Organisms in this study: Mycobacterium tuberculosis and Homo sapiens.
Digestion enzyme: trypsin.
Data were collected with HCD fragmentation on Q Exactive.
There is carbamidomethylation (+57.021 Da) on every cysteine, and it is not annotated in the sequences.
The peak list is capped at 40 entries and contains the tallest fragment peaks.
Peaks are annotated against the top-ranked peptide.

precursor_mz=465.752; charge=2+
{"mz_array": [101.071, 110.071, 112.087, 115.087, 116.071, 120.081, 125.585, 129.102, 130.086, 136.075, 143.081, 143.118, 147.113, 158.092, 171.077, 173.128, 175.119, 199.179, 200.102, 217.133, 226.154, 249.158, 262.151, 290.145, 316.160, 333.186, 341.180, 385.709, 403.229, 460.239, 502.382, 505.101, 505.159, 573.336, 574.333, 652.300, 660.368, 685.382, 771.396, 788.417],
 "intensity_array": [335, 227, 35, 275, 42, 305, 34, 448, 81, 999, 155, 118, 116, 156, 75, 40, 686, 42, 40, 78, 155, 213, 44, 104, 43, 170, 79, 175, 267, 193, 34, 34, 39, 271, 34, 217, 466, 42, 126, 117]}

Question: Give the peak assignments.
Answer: 101.071 = Q immonium; 112.087 = R-NH3 immonium; 115.087 = a2; 143.081 = b2; 158.092 = y1-NH3; 175.119 = y1; 290.145 = y2; 385.709 = y7-H2O++; 403.229 = y3; 573.336 = y5; 660.368 = y6; 771.396 = y7-NH3; 788.417 = y7

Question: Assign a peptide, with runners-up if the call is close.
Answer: AAQSGILDR 99%

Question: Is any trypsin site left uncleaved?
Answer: None present.